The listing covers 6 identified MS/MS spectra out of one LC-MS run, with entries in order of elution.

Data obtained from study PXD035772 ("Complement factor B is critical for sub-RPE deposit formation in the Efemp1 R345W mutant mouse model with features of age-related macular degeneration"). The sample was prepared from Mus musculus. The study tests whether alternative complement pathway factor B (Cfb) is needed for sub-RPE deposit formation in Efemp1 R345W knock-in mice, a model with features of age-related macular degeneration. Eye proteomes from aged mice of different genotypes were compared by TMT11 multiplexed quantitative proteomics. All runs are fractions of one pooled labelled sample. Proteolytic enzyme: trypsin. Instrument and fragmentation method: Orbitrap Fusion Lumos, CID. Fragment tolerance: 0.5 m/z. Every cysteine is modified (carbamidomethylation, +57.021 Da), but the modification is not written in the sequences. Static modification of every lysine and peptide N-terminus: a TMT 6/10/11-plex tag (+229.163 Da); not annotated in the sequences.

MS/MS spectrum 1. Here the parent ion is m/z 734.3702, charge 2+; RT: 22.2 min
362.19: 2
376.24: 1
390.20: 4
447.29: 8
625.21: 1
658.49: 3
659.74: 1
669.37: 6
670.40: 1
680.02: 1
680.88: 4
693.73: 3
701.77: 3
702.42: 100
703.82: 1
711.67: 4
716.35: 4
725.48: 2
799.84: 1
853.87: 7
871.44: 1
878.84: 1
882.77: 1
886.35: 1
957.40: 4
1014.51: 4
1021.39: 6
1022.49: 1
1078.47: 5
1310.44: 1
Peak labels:
362.19	a1
376.24	y1
390.20	b1
447.29	y2
725.48	precursor-H2O 2+
1021.39	b7
1022.49	b7 isotope
1078.47	y8
Match: CPSANM[+15.9949]DAK
ID confidence: 90%
Error: -0.3 ppm
Protein match: SURP and G-patch domain-containing protein 2 (Sugp2, Q8CH09)
Position in protein: 758-766

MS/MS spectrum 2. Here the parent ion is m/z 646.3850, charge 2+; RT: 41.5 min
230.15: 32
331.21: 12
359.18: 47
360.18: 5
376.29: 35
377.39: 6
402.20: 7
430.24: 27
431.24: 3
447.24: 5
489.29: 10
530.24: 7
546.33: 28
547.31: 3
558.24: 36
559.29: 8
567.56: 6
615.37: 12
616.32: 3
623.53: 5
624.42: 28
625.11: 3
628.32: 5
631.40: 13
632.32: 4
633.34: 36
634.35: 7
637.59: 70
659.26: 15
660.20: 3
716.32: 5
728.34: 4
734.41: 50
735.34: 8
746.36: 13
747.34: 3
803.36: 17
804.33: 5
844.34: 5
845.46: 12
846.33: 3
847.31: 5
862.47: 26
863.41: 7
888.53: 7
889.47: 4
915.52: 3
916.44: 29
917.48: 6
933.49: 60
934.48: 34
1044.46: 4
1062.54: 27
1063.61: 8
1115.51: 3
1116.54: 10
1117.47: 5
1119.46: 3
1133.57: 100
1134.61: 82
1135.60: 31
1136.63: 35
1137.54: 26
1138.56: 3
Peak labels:
331.21	a1
359.18	b1
360.18	b1 isotope
376.29	y1
377.39	y1 isotope
402.20	a2
430.24	b2
431.24	b2 isotope
489.29	y2
530.24	a3
546.33	y3
547.31	y3 isotope
558.24	b3
559.29	b3 isotope
615.37	y4-H2O
633.34	y4
634.35	y4 isotope
637.59	precursor-H2O 2+
659.26	b4
660.20	b4 isotope
716.32	y5-H2O
728.34	b5-H2O
734.41	y5
735.34	y5 isotope
746.36	b5
747.34	b5 isotope
803.36	b6
804.33	b6 isotope
845.46	y6-NH3
846.33	y6-NH3 isotope
862.47	y6
863.41	y6 isotope
888.53	a7
915.52	y7-H2O
916.44	b7
917.48	b7 isotope
933.49	y7
934.48	y7 isotope
Match: EAQTSGLK
ID confidence: 99%
Error: +0.4 ppm
Protein match: Collagen alpha-1(VII) chain (Col7a1, Q63870)
Position in protein: 1180-1187

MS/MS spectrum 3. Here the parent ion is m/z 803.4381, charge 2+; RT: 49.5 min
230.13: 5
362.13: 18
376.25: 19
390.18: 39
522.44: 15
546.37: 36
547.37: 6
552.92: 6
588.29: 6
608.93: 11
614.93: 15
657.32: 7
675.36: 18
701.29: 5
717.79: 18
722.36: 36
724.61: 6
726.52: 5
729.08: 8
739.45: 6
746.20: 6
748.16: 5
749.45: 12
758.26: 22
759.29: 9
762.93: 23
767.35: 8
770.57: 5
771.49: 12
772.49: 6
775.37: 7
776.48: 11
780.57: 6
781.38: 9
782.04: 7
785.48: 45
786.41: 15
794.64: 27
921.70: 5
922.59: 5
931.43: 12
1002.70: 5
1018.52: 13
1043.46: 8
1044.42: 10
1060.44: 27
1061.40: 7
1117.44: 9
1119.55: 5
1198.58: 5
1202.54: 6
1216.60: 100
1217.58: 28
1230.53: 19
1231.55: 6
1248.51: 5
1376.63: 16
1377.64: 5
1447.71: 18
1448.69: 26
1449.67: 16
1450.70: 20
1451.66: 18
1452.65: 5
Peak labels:
362.13	a1
376.25	y1
390.18	b1
546.37	y3
547.37	y3 isotope
588.29	b3
608.93	y9 2+
657.32	b4-H2O
675.36	y4 or b4
775.37	a5
785.48	b5-H2O or y5-H2O
794.64	precursor-H2O 2+
931.43	b6 or y6
1018.52	y7
1043.46	b7-NH3
1060.44	b7
1061.40	b7 isotope
1117.44	b8
1119.55	y8
1198.58	y9-H2O
1202.54	a9
1216.60	y9
1217.58	y9 isotope
1230.53	b9
1231.55	b9 isotope
Match: CPTSQQEGLK
ID confidence: 99%
Error: +1.2 ppm
Protein match: Collagen alpha-1(XVI) chain (Col16a1, Q8BLX7)
Position in protein: 28-37

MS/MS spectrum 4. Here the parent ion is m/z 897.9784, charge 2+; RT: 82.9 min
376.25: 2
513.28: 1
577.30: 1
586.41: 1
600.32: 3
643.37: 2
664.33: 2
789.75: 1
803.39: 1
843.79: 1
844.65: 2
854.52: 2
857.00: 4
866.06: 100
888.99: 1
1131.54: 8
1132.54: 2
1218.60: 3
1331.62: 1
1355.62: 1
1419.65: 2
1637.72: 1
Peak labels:
376.25	y1
577.30	b3
586.41	y3
643.37	y4
664.33	b4
803.39	y5
1131.54	y9
1132.54	y9 isotope
1218.60	y10
1419.65	b12
Match: SM[+15.9949]LSPSGSCGPIK
ID confidence: 90%
Error: +0.1 ppm
Protein match: General transcription factor II-I (Gtf2i, Q9ESZ8)
Position in protein: 207-219

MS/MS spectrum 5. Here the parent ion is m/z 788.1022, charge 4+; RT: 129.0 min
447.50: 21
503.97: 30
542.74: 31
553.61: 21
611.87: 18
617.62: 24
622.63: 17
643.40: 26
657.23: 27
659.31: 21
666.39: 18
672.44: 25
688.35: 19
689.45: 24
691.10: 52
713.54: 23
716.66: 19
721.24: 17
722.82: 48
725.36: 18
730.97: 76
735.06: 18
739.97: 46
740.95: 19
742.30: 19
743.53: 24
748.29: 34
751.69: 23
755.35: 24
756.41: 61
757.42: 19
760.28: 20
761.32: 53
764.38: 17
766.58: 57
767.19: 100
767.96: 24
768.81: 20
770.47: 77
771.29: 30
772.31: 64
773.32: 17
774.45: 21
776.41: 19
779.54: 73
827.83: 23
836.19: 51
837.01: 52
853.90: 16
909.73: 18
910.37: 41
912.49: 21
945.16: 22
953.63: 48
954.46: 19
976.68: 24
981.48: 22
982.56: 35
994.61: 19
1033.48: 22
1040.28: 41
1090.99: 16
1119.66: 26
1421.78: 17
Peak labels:
542.74	b8 2+
666.39	b10 2+
672.44	y8 2+
689.45	y14 3+
722.82	y9 2+
730.97	b11-H2O 2+
739.97	b11 2+
836.19	y11 2+
910.37	y12 2+
912.49	b6
953.63	y13 2+
1033.48	y14 2+
1090.99	y15 2+
1119.66	y16 2+
Match: HTDESLGDCSFLNTCFHM[+15.9949]DTCK
ID confidence: 90%
Error: +1.0 ppm
Protein match: N(6)-adenosine-methyltransferase catalytic subunit METTL3 (Mettl3, Q8C3P7)
Position in protein: 306-327

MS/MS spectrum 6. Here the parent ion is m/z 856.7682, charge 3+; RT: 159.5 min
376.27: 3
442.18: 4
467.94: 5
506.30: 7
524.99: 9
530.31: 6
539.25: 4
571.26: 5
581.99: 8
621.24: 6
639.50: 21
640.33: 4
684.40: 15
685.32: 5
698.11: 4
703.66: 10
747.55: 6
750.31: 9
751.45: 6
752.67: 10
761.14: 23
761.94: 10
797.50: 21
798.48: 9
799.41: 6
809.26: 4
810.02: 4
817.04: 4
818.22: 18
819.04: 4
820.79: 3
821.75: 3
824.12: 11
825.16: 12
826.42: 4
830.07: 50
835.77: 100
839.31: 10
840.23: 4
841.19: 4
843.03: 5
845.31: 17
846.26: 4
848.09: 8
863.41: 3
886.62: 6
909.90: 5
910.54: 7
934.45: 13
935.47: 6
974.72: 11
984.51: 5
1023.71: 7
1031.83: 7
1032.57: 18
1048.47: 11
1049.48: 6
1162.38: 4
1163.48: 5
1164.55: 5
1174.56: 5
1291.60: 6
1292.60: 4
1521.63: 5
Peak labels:
506.30	y4
524.99	b7 2+ or y9 2+
571.26	b3
621.24	y5
639.50	b9 2+
684.40	b4
685.32	b4 isotope
703.66	b10 2+ or y12 2+
750.31	y6
761.14	b11 2+ or y13 2+
797.50	b5
798.48	b5 isotope
818.22	b12 2+ or y14 2+
863.41	y7
909.90	b14 2+
934.45	y8
935.47	y8 isotope
974.72	b15 2+
1048.47	y9
1049.48	y9 isotope
1163.48	y10
1291.60	y11
1292.60	y11 isotope
Match: EVLLLHNNDQDNALEDLM[+15.9949]AR
ID confidence: 99%
Error: -1.0 ppm
Protein match: Ubiquitin-associated protein 1 (Ubap1, Q8BH48)
Position in protein: 479-498